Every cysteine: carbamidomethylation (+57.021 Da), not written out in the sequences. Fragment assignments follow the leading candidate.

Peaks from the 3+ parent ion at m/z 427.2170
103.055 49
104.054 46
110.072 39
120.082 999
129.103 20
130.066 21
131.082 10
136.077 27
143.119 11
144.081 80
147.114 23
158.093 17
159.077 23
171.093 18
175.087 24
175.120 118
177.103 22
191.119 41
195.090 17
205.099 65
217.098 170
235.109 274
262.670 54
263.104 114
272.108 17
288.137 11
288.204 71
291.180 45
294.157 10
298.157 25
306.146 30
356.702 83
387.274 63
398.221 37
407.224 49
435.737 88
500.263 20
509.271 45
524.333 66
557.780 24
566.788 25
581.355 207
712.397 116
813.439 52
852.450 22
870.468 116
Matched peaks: M immonium (104.05); H immonium (110.07); F immonium (120.08); internal-GT-CO (131.08); y1-NH3 (158.09); internal-GT (159.08); y1 (175.12); internal-FG-CO (177.10); internal-GH (195.09); internal-FG (205.10); a2 (235.11); y4^2+ (262.67); b2 (263.10); internal-FGT-H2O (288.14); y2 (288.20); y5^2+ (291.18); internal-GHV (294.16); internal-FGT (306.15); y6^2+ (356.70); y3 (387.27); y7-H2O^2+ (398.22); y7^2+ (407.22); y8^2+ (435.74); y9-H2O^2+ (500.26); y9^2+ (509.27); y4 (524.33); y10-H2O^2+ (557.78); y10^2+ (566.79); y5 (581.36); y6 (712.40); y7 (813.44); y8-H2O (852.45); y8 (870.47)
Call: FDFGTMGHVIR - very strong
Modifications: none
Molecular formula: C58H86N16O15S
Theoretical neutral mass: 1278.6179 Da
Mass error: +8.8 ppm
Cleavages seen: 10 of 10
Precursor neutral mass: 1278.629 Da

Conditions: Taxonomy: Homo sapiens. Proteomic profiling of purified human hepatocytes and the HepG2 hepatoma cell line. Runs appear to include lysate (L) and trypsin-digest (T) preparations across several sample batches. Experimental condition: method: Q Exactive, LC-MS/MS. Fragmented by HCD.